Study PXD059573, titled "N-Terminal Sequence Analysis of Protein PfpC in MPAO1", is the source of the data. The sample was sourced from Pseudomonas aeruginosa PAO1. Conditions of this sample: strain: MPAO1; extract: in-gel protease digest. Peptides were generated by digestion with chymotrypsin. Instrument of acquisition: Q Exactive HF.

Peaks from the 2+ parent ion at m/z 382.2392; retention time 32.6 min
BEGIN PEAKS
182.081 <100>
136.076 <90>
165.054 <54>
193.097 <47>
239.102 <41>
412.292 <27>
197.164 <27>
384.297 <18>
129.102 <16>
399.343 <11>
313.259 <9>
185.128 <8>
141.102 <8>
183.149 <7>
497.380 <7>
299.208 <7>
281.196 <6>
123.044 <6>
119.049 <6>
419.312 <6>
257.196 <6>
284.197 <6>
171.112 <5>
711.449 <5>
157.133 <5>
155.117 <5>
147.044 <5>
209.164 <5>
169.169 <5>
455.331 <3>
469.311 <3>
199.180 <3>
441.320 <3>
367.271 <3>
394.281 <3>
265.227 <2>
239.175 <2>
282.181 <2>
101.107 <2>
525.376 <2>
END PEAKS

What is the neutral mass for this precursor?
762.464 Da, found by subtracting 1.00728 from the m/z and multiplying the difference by 2.

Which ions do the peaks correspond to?
y1 (182.081) | y2 (239.102) | b3 (299.208) | b4 (412.292) | b5 (525.376) | b3-18 (281.196) | b3-17 (282.181) | b4-18 (394.281) | a1 (101.107) | a4 (384.297) | a5 (497.380) | internal-AI-28 (157.133) | internal-VA (171.112) | internal-AI (185.128) | internal-VAI (284.197) | Y immonium (136.076)

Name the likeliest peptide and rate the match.
KVAIIGY (confidence 98%)

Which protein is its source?
Ketol-acid reductoisomerase (NADP(+)) (ilvC, Q9HVA2), residues 18 to 24.

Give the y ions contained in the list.
y1 and y2.

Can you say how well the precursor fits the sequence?
The m/z should be 382.2393 in theory, so the error is -0.2 ppm.